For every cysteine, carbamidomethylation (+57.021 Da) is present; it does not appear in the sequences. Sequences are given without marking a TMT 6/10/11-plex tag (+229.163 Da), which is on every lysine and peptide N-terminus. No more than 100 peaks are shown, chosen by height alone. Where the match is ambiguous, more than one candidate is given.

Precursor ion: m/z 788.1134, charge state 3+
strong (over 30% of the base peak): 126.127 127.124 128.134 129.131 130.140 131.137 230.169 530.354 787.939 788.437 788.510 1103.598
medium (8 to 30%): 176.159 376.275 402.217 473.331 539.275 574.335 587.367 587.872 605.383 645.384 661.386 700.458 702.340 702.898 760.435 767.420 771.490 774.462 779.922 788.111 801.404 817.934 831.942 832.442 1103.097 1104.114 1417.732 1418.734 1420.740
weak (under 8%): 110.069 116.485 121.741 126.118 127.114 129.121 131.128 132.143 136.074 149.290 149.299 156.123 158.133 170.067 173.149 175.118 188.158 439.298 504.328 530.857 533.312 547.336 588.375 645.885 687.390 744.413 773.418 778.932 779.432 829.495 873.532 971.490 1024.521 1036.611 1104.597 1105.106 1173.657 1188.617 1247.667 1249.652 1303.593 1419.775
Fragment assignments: reporter ion at 126.118, reporter ion at 126.127, reporter ion at 127.124, reporter ion at 128.134, reporter ion at 129.131, reporter ion at 130.140, reporter ion at 131.137, reporter ion 13C at 132.143, tag ion at 230.169, y1 at 376.275, y2 at 473.331, y3 at 530.354, y4 at 587.367, y4 13C at 588.375, b5++ at 645.384, b5++ 13C at 645.885, y5 at 700.458, b6++ at 702.898, b7++ at 767.420, precursor+++ at 788.111, y6 at 829.495, b8++ at 831.942, b8++ 13C at 832.442, y9 at 1188.617
Proposed peptide: KKDDDDEEIGGPK, 0.99
Formula: C91[13C]16H176N20[15N]4O34; Calculated mass: 2361.3199 Da; Precursor error: -0.6 ppm; Explained intensity: 55%; Order not fixed by the main ion series: K1-D4

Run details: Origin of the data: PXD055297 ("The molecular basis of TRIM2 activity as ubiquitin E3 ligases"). The study's record names Homo sapiens and Mus musculus. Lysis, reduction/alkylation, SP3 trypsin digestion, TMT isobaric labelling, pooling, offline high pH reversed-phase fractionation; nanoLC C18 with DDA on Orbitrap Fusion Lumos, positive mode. Experimental condition: method: TMT isobaric labelling, high pH reversed-phase fractionation, nanoLC-MS/MS DDA; fraction: fraction 11. The proteins were cleaved with trypsin. The peptide ions were fragmented by HCD.